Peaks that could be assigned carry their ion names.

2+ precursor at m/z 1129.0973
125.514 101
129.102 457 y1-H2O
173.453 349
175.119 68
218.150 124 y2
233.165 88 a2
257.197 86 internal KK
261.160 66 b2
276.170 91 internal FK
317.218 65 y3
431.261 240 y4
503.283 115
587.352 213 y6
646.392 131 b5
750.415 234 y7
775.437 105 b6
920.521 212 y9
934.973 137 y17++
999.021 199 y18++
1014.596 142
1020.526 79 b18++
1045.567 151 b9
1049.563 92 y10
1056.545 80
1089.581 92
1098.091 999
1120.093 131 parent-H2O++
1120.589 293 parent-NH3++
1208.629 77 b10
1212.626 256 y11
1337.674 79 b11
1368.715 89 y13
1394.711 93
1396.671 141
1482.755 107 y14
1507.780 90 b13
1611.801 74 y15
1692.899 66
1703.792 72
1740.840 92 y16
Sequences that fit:
- IFKKEENGVYEGIYGVNVAK (prob. 99%)
PTMs: none | Elemental formula: C104H161N25O31 | Intensity explained: 64% | Bonds covered: 14 of 19 | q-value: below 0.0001 | Source protein: Chemotaxis protein CheV (cheV, A0AA86E1B3) | Residues: 21-40 | Observed mass: 2256.180 Da | Stretches of unproven order: I1-F2, G8-V9, G12-I13, G15-V16, A19-K20

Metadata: Organisms in this study: Sulfurospirillum multivorans and Sulfurospirillum cavolei NBRC 109482. The sample: material: cells; extract: crude extract, short SDS gel cleanup. The digesting enzyme was trypsin. Fragmentation was carried out by HCD, with Orbitrap Fusion as the instrument.